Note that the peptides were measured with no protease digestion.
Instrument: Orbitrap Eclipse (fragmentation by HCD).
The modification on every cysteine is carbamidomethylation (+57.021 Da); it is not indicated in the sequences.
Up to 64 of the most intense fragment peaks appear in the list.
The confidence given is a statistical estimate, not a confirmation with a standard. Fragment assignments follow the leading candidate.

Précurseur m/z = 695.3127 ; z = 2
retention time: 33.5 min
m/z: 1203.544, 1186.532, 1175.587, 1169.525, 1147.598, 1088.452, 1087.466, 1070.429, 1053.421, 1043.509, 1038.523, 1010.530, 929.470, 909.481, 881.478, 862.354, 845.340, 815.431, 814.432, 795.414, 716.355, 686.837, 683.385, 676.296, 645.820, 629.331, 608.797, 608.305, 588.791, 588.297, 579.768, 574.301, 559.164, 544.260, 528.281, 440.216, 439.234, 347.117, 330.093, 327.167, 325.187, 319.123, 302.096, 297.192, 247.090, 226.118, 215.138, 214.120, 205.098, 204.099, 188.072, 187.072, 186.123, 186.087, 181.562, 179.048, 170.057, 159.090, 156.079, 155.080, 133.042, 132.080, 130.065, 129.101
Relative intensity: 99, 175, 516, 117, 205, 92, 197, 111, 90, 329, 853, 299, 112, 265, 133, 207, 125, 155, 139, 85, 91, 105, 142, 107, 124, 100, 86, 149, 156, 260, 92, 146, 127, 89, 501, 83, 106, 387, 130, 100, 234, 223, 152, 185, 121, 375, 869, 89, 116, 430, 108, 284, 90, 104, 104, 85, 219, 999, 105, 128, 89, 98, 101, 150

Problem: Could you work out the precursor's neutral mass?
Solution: Neutral mass = 2 × (m/z − 1.00728) = 1388.611 Da.

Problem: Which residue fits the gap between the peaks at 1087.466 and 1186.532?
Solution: The interval measures 99.066 and matches valine (V), residue mass 99.068.

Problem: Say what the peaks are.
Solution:
mz,ion
204.099,y2
528.281,y6
629.331,y7
814.432,y9
929.470,y10
1043.509,y11
1203.544,y12
347.117,b2
862.354,b7
1087.466,b10
1186.532,b11
186.087,y2-18
187.072,y2-17
559.164,b4-17
845.340,b7-17
1070.429,b10-17
1169.525,b11-17
319.123,a2
226.118,int. PGA
325.187,int. PGAV
327.167,int. TPGA
133.042,immonium C(cam)
159.090,immonium W

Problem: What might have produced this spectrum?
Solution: WCNDGKTPGAVNA
Reliability: confident

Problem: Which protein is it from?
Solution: Lysozyme C (LYZ, P61626), residues 82 to 94.